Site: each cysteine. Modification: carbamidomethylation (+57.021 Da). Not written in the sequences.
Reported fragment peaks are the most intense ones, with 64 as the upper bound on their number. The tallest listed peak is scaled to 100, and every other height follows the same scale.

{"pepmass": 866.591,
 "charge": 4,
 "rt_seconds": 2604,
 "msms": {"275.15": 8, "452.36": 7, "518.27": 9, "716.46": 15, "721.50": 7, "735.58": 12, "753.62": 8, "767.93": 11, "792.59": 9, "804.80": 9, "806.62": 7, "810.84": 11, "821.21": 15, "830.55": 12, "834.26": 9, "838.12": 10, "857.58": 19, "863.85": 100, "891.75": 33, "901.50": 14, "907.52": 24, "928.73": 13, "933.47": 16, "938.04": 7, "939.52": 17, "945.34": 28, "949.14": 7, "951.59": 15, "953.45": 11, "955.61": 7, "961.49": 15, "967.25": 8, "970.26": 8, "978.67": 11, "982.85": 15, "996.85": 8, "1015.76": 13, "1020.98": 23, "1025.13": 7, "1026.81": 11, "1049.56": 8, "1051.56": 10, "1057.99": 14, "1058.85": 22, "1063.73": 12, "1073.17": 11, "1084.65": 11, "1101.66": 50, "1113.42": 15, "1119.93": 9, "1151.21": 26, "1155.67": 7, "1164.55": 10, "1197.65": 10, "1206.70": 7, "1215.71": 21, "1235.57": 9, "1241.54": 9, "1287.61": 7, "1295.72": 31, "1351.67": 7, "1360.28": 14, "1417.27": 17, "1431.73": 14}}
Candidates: {"NCQDINECEVGNECRDDEICSNYHGGYR": "99%"}
Molecular formula: C135H203N45O55S4; Calculated monoisotopic mass: 3462.3354 Da; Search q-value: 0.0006; Protein: EGF-containing fibulin-like extracellular matrix protein 1 isoform X1 (EFEMP1, A0ABM5FCV2); Observed mass: 3462.335 Da; Order taken from the database: N1-C2, Q3-D4, N12-E13, C14-I19, S21-H24, G25-R28
Fragment annotation:
y18++: 1101.66
y21++: 1295.72
y23+++: 945.34
y19++: 1151.21
y20++: 1215.71
y23++: 1417.27
y15++: 951.59
y9: 1113.42
y24+++: 982.85
y22++: 1360.28
y17++: 1073.17
y8: 953.45
y20+++: 810.84
y19+++: 767.93
b4: 518.27
b2: 275.15
y4: 452.36
y20-H2O++: 1206.70

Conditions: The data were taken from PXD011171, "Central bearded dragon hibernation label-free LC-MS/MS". The sample material stems from Pogona vitticeps. Enzyme: trypsin. Instrument for these spectra: Orbitrap Fusion Lumos. Fragments were measured at unit resolution, so match them within 0.5 m/z.